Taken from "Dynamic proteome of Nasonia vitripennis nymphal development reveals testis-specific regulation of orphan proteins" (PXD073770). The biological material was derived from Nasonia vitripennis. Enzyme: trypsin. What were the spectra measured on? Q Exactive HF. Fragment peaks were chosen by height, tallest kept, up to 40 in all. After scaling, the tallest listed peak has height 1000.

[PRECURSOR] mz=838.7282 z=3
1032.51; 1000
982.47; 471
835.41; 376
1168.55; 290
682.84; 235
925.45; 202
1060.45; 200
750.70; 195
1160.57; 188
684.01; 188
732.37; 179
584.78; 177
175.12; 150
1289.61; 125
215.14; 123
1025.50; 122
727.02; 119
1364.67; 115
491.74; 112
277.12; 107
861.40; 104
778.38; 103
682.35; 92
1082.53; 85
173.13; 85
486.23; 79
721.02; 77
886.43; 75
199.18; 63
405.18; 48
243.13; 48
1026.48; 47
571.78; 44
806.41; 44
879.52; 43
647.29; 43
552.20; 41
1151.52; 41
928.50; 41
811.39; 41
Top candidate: LC[+47.9847]AESIKNNEPVWFGC[+57.0215]EVSKR (fairly high, 85%)
PTMs: trioxidation on C2 and carbamidomethylation on C16; Formula: C107H168N30O36S2; Calculated mass: 2513.1679 Da; Protein: Bleomycin hydrolase (100117484, A0A7M7H9Q7); Location: 314-334; Observed mass: 2513.163 Da; Stretches of unproven order: L1-C2, N8-E10, P11-V12, C16-K20
Fragment matches:
* 175.12 = y1 +R
* 778.38 = y6
* 835.41 = y7 +G
* 982.47 = y8 +F
* 491.74 = y8++
* 1168.55 = y9 +W
* 584.78 = y9++
* 1364.67 = y11 +PV
* 682.84 = y11++
* 861.40 = y14++ +NNE
* 925.45 = y15++ +K
* 1025.50 = y17++ +SI
* 727.02 = y18+++ +E
* 750.70 = y19+++ +A
* 552.20 = b5
* 1151.52 = y9-NH3
* 486.23 = int KNNE